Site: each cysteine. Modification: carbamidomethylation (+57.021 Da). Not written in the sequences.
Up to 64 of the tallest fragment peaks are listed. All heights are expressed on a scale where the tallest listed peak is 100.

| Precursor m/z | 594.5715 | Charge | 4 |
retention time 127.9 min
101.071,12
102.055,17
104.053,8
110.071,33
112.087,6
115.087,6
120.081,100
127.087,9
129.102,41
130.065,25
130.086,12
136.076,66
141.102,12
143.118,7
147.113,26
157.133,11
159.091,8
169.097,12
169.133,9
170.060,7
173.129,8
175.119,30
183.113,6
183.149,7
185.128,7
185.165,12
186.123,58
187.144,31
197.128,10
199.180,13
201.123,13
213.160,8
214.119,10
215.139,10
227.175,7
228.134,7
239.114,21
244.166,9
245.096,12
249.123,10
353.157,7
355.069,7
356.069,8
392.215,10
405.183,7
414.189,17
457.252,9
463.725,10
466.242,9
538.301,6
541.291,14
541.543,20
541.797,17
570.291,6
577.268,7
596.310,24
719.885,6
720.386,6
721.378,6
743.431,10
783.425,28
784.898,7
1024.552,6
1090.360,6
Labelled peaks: y1 +R = 175.119; y6 = 783.425; y6^2+ = 392.215; y8 +QL = 1024.552; y19^3+ = 721.378; y19^4+ = 541.291; b2 +NV = 214.119; a2 = 186.123; immonium Q = 101.071; immonium M = 104.053; immonium H = 110.071; immonium R-NH3 = 112.087; immonium F = 120.081; y19^4+ isotope = 541.543; y19^4+ 2nd isotope = 541.797
Best match: NVPM(ox)TGSISHVLVQLPHVFQR [0.60]; or another sequence or form [0.40]
Measured neutral mass: 2374.257 Da

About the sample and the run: The sample was prepared from Homo sapiens. The sample: strain: primary erythroid progenitor (CFU-E) cells; material: whole cell lysate; clinical group: healthy donor; treatment: unstimulated, growth factor deprived; method: label-free LC-MS/MS, Q Exactive. The protease here was trypsin. Fragmentation mode: HCD.